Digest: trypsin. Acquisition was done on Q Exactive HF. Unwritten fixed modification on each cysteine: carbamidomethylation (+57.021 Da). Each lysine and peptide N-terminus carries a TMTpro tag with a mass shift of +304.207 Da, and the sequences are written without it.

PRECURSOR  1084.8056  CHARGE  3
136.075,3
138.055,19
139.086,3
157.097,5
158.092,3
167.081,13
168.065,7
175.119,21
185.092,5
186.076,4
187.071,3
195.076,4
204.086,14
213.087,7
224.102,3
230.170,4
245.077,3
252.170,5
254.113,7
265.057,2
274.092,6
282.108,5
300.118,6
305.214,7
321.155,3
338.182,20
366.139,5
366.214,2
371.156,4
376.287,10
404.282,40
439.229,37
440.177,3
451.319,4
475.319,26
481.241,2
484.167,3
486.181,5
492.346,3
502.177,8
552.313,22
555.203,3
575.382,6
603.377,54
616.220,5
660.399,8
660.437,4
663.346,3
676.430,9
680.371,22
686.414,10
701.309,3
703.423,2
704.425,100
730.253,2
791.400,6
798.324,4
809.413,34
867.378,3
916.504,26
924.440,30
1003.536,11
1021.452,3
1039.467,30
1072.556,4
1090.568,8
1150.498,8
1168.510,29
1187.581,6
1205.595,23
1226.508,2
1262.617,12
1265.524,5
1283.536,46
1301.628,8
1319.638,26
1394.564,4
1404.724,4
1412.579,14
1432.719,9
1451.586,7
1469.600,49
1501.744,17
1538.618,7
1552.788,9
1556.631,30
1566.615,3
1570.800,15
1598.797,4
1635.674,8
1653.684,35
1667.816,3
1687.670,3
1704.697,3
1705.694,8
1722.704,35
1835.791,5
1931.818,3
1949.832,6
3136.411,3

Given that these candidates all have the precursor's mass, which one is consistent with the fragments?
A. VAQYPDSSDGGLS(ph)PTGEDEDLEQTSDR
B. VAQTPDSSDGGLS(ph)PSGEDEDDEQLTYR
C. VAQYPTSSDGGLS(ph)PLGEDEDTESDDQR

Which one? B, VAQTPDSSDGGLS(ph)PSGEDEDDEQLTYR. Matching the b and y ions to the spectrum gives 4 for A, 25 for B and 4 for C.

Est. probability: 99%
Matched peaks: 704.425 (b4), 603.377 (b3), 1469.600 (y12), 1283.536 (y10), 404.282 (b1), 439.229 (y3), 1653.684 (y14), 1722.704 (y15-H3PO4), 809.413 (y6), 924.440 (y7), 1039.467 (y8), 1556.631 (y13), 1168.510 (y9), 1319.638 (b11), 475.319 (b2), 916.504 (b6), 1205.595 (b9), 552.313 (y4), 680.371 (y5), 175.119 (y1), 338.182 (y2), 1501.744 (b13-H3PO4), 1412.579 (y11), 167.081 (int PS-H2O), 1262.617 (b10), 1003.536 (b7), 376.287 (a1), 686.414 (b4-H2O), 1432.719 (b12), 676.430 (a4), 1090.568 (b8), 1301.628 (b11-H2O), 502.177 (int PDSSD), 1635.674 (y14-H2O), 1150.498 (y9-H2O), 213.087 (int PD), 305.214 (tag ion), 1538.618 (y13-H2O), 1451.586 (y12-H2O), 575.382 (a3), 791.400 (y6-H2O), 1949.832 (y18-H3PO4), 300.118 (int PDS), 1187.581 (b9-H2O), 1265.524 (y10-H2O), 185.092 (int PS), 1835.791 (y16-H3PO4), 157.097 (int PS-CO), 282.108 (int PDS-H2O), 486.181 (int PSGED), 371.156 (int PSGE), 1598.797 (b14-H3PO4), 1404.724 (a12), 1394.564 (y11-H2O), 1072.556 (b8-H2O), 136.075 (Y immonium), 1021.452 (y8-H2O), 245.077 (int ED), 663.346 (y5-NH3), 158.092 (y1-NH3), 321.155 (y2-NH3), 187.071 (int GE), 265.057 (int S(ph)P)